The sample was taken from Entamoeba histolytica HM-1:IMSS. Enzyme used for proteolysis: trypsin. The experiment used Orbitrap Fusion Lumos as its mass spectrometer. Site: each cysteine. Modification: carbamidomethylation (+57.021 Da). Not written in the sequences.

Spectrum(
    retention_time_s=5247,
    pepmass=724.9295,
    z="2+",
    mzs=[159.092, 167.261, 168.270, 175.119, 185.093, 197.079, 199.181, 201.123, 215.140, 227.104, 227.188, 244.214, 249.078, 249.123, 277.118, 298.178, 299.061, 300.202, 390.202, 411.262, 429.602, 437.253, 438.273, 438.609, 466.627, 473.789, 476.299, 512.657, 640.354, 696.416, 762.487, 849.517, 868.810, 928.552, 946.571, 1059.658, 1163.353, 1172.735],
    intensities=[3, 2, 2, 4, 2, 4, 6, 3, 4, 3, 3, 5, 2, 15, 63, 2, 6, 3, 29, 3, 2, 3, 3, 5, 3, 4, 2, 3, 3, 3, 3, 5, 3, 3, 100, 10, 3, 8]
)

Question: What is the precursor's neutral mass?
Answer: 1447.844 Da = 2 × (m/z − 1.00728).

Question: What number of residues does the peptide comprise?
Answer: Number of residues: 12.

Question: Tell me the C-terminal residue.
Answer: Arginine (R).

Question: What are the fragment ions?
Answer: y1+ = 175.119, internal PS = 185.093, internal SL = 201.123, a2+ = 249.123, b2+ = 277.118, internal IPS = 298.178, b3+ = 390.202, internal LIPS = 411.262, y3+ = 437.253, y8++ = 473.789, y6+ = 762.487, y7+ = 849.517, y8-H2O+ = 928.552, y8+ = 946.571, y9+ = 1059.658, y10+ = 1172.735

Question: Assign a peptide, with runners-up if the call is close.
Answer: FELIPSLIVVYR
ID confidence: very high, 99%

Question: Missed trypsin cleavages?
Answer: No site was missed.

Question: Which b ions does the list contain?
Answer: b2 and b3.